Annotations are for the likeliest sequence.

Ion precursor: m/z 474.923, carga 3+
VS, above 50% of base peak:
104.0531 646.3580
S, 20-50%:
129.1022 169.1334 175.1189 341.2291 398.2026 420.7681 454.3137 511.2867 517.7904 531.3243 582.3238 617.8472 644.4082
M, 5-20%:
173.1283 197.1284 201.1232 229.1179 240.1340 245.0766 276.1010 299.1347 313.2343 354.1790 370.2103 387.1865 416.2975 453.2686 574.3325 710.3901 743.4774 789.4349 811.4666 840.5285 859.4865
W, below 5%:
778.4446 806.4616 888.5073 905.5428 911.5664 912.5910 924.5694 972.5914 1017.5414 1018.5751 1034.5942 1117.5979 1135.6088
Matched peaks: y1 +R = 175.1189, y6 = 806.4616, y7++ +V = 453.2686, y8++ +E = 517.7904, y9++ +I = 574.3325, y10++ +S = 617.8472, y11++ +G = 646.3580, b3 +MGS = 276.1010, y6-NH3 = 789.4349, y7-NH3 = 888.5073, y8-NH3 = 1017.5414, int(GSIE) = 387.1865, imm M = 104.0531
Assignment: MGSIEVLQSFRR, 99%
PTMs: none; Elemental formula: C61H103N19O18S; Calculated monoisotopic mass: 1421.7449 Da; Bond coverage: 7 of 11; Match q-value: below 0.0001; Taxon: Mus musculus; Measured neutral mass: 1421.747 Da; Order not shown by the fragments: L7-R11

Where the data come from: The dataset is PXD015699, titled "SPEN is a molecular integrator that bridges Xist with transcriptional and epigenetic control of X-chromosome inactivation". The sample was prepared from Mus musculus. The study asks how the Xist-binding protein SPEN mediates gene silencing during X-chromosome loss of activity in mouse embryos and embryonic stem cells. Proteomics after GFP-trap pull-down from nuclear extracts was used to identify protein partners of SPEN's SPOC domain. The sample: material: nuclear extract; extract: GFP-trap immunoprecipitate. The protease here was trypsin. Spectra from Q Exactive HF-X, fragmentation method HCD.